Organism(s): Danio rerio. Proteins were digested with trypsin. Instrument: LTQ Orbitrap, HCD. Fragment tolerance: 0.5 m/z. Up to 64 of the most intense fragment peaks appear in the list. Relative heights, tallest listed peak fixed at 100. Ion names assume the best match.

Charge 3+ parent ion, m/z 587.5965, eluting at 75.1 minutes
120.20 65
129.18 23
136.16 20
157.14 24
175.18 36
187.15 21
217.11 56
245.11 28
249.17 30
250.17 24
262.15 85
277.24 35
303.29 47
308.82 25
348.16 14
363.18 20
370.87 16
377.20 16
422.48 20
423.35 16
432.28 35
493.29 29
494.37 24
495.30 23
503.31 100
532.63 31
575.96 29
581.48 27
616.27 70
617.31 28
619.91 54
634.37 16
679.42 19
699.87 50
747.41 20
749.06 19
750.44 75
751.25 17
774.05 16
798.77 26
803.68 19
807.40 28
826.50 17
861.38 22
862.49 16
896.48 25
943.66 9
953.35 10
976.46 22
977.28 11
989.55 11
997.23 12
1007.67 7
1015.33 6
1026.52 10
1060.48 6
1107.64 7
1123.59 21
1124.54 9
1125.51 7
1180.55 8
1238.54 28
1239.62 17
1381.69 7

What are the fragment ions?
{"503.31": "y4", "262.15": "b2", "750.44": "y12++", "616.27": "y5", "120.20": "immonium F", "217.11": "y3++", "619.91": "y10++", "699.87": "y11++", "303.29": "y2", "175.18": "y1", "432.28": "y3", "807.40": "y13++", "617.31": "y5 isotope", "1238.54": "y10", "245.11": "b2-NH3", "308.82": "y5++", "157.14": "y1-H2O", "976.46": "y8", "861.38": "y7", "1123.59": "y9", "422.48": "y7-H2O++", "363.18": "b3", "747.41": "y6", "1239.62": "y10 isotope", "977.28": "y8 isotope", "1124.54": "y9 isotope", "1381.69": "y11-NH3"}

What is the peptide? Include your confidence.
  FNTC[+57.0215]DFDNMLAEKR: 0.99